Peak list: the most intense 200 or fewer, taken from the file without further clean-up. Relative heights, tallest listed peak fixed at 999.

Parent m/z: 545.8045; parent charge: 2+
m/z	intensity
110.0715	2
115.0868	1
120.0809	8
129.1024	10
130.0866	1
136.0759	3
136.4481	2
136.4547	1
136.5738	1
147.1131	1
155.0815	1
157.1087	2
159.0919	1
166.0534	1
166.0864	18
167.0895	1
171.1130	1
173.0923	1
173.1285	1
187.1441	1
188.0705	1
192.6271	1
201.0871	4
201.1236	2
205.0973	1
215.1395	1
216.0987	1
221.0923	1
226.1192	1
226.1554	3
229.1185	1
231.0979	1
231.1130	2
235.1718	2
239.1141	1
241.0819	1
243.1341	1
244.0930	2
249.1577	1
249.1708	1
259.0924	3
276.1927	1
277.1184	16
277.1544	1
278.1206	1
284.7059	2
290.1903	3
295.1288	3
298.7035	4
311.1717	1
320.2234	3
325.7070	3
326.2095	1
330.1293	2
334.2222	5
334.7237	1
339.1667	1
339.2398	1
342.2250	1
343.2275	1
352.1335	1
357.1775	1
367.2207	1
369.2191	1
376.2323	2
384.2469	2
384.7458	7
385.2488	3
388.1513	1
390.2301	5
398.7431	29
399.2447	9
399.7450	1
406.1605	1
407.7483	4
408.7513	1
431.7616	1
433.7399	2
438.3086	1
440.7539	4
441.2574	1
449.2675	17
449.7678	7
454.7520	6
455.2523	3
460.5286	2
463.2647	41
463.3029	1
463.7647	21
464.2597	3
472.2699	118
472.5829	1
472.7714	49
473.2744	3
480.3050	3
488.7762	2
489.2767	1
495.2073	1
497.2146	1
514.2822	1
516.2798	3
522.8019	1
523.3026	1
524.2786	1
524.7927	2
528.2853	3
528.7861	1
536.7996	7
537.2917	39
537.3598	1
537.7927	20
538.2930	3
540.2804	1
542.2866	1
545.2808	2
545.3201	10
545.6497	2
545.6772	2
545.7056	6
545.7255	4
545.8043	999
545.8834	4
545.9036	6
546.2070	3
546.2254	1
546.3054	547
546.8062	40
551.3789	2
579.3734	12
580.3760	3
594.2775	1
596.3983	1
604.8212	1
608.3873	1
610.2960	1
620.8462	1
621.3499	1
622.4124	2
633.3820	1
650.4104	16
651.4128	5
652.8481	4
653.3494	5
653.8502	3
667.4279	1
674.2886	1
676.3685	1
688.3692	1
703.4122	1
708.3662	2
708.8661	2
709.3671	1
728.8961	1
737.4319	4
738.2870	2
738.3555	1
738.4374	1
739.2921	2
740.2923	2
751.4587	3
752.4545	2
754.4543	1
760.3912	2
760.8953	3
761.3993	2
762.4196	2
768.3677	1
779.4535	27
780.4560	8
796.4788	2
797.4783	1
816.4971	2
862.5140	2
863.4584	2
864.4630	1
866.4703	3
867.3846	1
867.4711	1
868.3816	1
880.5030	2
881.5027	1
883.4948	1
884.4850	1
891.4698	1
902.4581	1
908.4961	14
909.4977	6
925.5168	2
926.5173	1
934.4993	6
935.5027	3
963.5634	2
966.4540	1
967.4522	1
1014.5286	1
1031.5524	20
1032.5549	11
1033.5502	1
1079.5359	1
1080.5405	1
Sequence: RARIVAEEF, 0.99
Monoisotopic mass: 1089.5931 Da
Explained intensity: 57%
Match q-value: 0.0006
From protein: Actin-related protein 2/3 complex subunit 4 (ARPC4, P59998)
Organism: Homo sapiens
Measured neutral mass: 1089.594 Da
Order not shown by the fragments: none
Peaks accounted for:
m/z 166.0864: y1+
m/z 295.1288: y2+
m/z 495.2073: y4+
m/z 594.2775: y5+
m/z 863.4584: y7+
m/z 934.4993: y8+
m/z 384.2469: b3+
m/z 249.1708: b4++
m/z 596.3983: b5+
m/z 298.7035: b5++
m/z 334.2222: b6++
m/z 796.4788: b7+
m/z 398.7431: b7++
m/z 925.5168: b8+
m/z 463.2647: b8++
m/z 277.1184: y2-H2O+
m/z 406.1605: y3-H2O+
m/z 367.2207: b3-NH3+
m/z 480.3050: b4-NH3+
m/z 579.3734: b5-NH3+
m/z 290.1903: b5-NH3++
m/z 650.4104: b6-NH3+
m/z 325.7070: b6-NH3++
m/z 779.4535: b7-NH3+
m/z 390.2301: b7-NH3++
m/z 908.4961: b8-NH3+
m/z 454.7520: b8-NH3++
m/z 536.7996: prec-H2O++
m/z 537.2917: prec-NH3++
m/z 545.8043: prec++
m/z 171.1130: VA internal
m/z 173.0923: AE-CO internal
m/z 201.0871: AE internal
m/z 231.0979: EE-CO internal
m/z 241.0819: EE-H2O internal
m/z 259.0924: EE internal
m/z 330.1293: AEE internal
m/z 120.0809: imm F
m/z 167.0895: y1+ iso1
m/z 278.1206: y2-H2O+ iso1
m/z 326.2095: b6-NH3++ iso1
m/z 334.7237: b6++ iso1
m/z 399.2447: b7++ iso1
m/z 399.7450: b7++ iso2
m/z 455.2523: b8-NH3++ iso1
m/z 463.7647: b8++ iso1
m/z 537.7927: prec-NH3++ iso1
m/z 538.2930: prec-NH3++ iso2
m/z 580.3760: b5-NH3+ iso1
m/z 651.4128: b6-NH3+ iso1
m/z 780.4560: b7-NH3+ iso1
m/z 797.4783: b7+ iso1
m/z 864.4630: y7+ iso1
m/z 909.4977: b8-NH3+ iso1
m/z 926.5173: b8+ iso1
m/z 935.5027: y8+ iso1

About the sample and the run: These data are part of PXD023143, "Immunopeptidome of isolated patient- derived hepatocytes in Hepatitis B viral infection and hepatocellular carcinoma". The origin of the sample is Homo sapiens. Conditions of this sample: extract: HLA-I bound peptides (immunoprecipitation). No protease was added before measurement. The spectra come from Orbitrap Fusion Lumos, and fragmentation was by HCD.